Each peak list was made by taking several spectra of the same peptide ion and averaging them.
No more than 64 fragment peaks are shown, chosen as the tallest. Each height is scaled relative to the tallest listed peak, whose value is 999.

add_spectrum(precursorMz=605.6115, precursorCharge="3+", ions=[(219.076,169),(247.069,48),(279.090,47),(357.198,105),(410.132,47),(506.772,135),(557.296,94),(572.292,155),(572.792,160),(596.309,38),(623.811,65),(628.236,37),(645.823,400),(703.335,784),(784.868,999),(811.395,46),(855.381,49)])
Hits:
- DMYDFMALDRPSTPR (99%)
Formula: C78H119N21O25S2
Intensity explained: 94%
Bond coverage: 7 of 14
Stretches of unproven order: D1-M2, A7-D9, P11-R15
Peak identities: 219.076 (a2), 247.069 (b2), 279.090 (internal-YD), 357.198 (y6²⁺), 410.132 (b3), 506.772 (y9²⁺), 557.296 (y5), 572.292 (y10²⁺), 572.792 (y10²⁺ isotope), 645.823 (y11²⁺), 703.335 (y12²⁺), 784.868 (y13²⁺), 811.395 (y7-NH3)

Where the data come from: The sample originates from Zea mays. Note that fragmentation was by CID.